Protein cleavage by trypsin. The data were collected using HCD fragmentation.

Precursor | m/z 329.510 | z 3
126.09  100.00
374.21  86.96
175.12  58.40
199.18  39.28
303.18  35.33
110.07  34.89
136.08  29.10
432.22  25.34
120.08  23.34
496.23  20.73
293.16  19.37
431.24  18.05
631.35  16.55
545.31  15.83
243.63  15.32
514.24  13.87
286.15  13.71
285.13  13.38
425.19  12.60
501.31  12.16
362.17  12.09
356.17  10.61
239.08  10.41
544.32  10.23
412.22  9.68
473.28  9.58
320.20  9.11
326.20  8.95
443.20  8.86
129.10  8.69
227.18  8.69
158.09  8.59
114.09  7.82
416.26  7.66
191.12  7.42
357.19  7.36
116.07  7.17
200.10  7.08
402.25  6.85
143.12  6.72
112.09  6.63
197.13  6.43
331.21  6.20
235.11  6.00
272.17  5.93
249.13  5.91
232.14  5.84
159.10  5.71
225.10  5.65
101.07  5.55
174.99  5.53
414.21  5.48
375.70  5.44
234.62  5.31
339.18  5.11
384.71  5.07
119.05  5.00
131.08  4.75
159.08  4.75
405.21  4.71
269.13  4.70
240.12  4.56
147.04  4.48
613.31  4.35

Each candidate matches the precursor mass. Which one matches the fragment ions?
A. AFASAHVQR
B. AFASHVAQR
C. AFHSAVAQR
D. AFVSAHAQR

C

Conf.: 99%
Fragment assignments: y1 at 175.12 | y2 at 303.18 | y3 at 374.21 | y4 at 473.28 | y5 at 544.32 | y6 at 631.35 | y7^2 at 384.71 | b3 at 356.17 | b4 at 443.20 | b5 at 514.24 | b6 at 613.31 | y1-17 at 158.09 | y2-17 at 286.15 | y3-17 at 357.19 | y7-18^2 at 375.70 | b4-18 at 425.19 | b5-18 at 496.23 | a2 at 191.12 | int. SA-28 at 131.08 | int. SA at 159.08 | int. AQ at 200.10 | int. HS at 225.10 | int. FH at 285.13 | imm. Q at 101.07 | imm. H at 110.07 | imm. R-17 at 112.09 | imm. F at 120.08